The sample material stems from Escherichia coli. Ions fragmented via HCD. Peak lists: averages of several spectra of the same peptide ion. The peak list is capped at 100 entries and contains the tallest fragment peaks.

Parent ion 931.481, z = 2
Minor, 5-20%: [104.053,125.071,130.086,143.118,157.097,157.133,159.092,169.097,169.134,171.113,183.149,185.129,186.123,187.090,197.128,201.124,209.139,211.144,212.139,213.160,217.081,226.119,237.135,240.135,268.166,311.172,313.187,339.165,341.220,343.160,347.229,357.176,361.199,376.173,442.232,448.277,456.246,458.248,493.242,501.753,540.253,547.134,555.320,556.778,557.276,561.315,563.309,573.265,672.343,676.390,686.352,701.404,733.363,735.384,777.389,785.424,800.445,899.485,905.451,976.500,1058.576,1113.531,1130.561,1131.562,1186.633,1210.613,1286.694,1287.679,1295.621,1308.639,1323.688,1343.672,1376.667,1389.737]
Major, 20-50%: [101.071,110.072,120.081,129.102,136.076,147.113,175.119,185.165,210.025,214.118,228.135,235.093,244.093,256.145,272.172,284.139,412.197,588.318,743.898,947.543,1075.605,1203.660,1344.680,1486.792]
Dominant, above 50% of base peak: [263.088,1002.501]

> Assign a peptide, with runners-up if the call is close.
MMLPWQQGTILDTSIK 0.99

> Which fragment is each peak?
b2	263.088
y13²⁺	743.898
a2	235.093
y1-H2O	129.102
y9	947.543
internal PWQ	412.197
y1	147.113
y13	1486.792
Imm-Q	101.071
y11	1203.660
y10	1075.605
y4	448.277
y6	676.390
y11-NH3	1186.633
y14²⁺	800.445
y10-NH3	1058.576
Imm-W	159.092
y5	563.309
y1-NH3	130.086
Imm-M	104.053
y13-NH3²⁺	735.384
b3	376.173
internal PWQQ	540.253
y12	1389.737
y3	347.229

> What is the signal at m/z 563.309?
That peak, m/z 563.309, is y5: the last 5 residues (DTSIK), charge 1+.

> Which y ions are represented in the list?
y1, y3, y4, y5, y6, y9, y10, y11, y12, y13 and y14.

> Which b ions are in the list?
b2 and b3.